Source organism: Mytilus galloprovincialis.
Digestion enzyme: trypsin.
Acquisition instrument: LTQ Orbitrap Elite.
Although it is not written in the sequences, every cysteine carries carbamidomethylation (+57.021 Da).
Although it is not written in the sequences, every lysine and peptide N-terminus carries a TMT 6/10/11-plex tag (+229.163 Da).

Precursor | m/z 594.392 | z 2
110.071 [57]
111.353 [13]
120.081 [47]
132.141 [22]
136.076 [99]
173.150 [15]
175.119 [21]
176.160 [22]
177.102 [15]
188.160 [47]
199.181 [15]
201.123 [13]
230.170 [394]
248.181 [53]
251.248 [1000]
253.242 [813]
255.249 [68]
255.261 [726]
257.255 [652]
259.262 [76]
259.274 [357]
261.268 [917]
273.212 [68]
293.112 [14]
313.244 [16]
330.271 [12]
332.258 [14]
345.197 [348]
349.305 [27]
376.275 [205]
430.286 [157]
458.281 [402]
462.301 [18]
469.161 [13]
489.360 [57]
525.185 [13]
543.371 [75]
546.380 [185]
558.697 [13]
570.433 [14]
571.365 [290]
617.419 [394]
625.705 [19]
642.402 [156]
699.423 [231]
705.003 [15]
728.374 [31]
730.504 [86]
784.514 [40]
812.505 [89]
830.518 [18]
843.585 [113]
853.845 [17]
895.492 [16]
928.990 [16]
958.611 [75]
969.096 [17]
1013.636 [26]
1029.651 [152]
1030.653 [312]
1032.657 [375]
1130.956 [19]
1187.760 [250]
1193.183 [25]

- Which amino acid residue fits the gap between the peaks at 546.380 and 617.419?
  The gap amounts to 71.039; the matching residue is alanine (A) at residue mass 71.037.

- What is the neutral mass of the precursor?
  Taking the proton mass 1.00728 off the m/z and then multiplying by 2 gives 1186.769 Da.

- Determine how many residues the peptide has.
  Peptide length = 7 residues.

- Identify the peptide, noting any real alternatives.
  1) DLIAGLK (0.99)

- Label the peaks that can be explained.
  376.275: y1, 489.360: y2, 546.380: y3, 617.419: y4, 730.504: y5, 843.585: y6, 345.197: b1, 458.281: b2, 571.365: b3, 642.402: b4, 699.423: b5, 812.505: b6, 430.286: a2, 543.371: a3, 784.514: a6, 230.170: cleaved tag

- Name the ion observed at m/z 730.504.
  Ion: y5. m/z: 730.504. Corresponds to the last 5 residues (IAGLK), charge 1+.

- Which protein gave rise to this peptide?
  Nesprin-1 (MGAL_10B088968, A0A8B6F2T3), residues 108 to 114 (not unique: other genes encoding it, 2).

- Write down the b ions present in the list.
  b1, b2, b3, b4, b5 and b6.